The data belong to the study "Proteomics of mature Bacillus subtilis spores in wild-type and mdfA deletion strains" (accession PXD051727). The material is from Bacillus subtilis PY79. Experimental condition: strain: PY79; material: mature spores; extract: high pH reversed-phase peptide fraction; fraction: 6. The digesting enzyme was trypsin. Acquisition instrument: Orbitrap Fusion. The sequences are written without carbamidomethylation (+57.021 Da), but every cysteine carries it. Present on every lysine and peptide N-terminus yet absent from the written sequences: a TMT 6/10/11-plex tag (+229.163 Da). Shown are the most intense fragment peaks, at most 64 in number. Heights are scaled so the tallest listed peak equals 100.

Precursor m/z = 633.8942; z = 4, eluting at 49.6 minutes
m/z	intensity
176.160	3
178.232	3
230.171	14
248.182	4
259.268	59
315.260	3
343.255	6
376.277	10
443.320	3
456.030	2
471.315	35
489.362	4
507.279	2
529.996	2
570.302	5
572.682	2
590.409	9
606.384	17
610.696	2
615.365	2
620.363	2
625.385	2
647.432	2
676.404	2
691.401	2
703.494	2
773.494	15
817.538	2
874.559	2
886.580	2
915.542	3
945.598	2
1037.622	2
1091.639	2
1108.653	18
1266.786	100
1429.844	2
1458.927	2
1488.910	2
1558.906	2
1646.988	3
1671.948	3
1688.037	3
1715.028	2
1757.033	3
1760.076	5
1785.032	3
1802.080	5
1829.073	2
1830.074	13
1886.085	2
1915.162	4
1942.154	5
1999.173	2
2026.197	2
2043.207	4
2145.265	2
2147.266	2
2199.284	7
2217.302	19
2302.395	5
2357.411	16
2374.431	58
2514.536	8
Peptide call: AKDLGTGKEQNITIK (0.99)
Modifications: only the fixed ones
Elemental formula: C101[13C]16H202N24[15N]4O32
Backbone bonds with an ion: 10 of 14
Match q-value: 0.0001
From protein: Chaperone protein DnaK (dnaK, P17820)
Stretches of unproven order: A1-D3, G5-T6, G7-K8
Ion assignments:
230.171	whole tag
376.277	y1
489.362	y2
529.996	b9+++
572.682	b10+++
590.409	y3
610.696	b11+++
703.494	y4
773.494	b3
817.538	y5
886.580	b4
915.542	b11++
945.598	y6
1266.786	precursor++
1458.927	b8
1488.910	y9
1646.988	y11
1760.076	y12
1802.080	a11
1830.074	b11
2026.197	b13-H2O